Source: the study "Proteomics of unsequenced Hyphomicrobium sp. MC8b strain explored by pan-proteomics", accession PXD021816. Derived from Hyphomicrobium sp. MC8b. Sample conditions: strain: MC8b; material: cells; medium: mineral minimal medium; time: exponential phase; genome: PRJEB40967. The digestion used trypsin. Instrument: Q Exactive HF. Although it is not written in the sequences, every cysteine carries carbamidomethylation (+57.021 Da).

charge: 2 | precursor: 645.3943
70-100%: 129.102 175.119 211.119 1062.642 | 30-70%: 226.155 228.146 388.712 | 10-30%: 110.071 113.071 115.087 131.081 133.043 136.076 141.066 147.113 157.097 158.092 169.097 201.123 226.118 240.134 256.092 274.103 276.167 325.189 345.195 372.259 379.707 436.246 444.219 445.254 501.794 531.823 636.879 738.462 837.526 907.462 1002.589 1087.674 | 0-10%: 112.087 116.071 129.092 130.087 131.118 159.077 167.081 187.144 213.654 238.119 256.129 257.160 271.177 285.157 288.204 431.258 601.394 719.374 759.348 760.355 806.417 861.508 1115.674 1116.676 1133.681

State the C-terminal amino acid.
R (arginine).

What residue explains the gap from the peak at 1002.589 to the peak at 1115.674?
The interval measures 113.085 and matches leucine or isoleucine (L/I), residue mass 113.084.

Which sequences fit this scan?
#1 ARPQVHSLLLR (prob. 99%)

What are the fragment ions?
m/z 110.071: imm H
m/z 112.087: imm R-NH3
m/z 158.092: y1-NH3
m/z 175.119: y1
m/z 201.123: internal SL
m/z 211.119: b2-NH3
m/z 226.118: internal PQ
m/z 228.146: b2
m/z 271.177: y2-NH3
m/z 288.204: y2
m/z 325.189: internal PQV
m/z 345.195: b6(2+)
m/z 379.707: b7-H2O(2+)
m/z 388.712: b7(2+)
m/z 436.246: b8-H2O(2+)
m/z 445.254: b8(2+)
m/z 501.794: b9(2+)
m/z 531.823: y9(2+)
m/z 601.394: y5
m/z 636.879: precursor-NH3(2+)
m/z 738.462: y6
m/z 837.526: y7
m/z 1002.589: b9
m/z 1062.642: y9
m/z 1087.674: a10
m/z 1115.674: b10
m/z 1116.676: b10+i

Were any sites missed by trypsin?
Zero missed sites.

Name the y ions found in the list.
y1, y2, y5, y6, y7 and y9.

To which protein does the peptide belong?
MoxR-like ATPase (SAMN04488557_2197, A0A1I7NHD5, Hyphomicrobium facile), residues 135 to 145.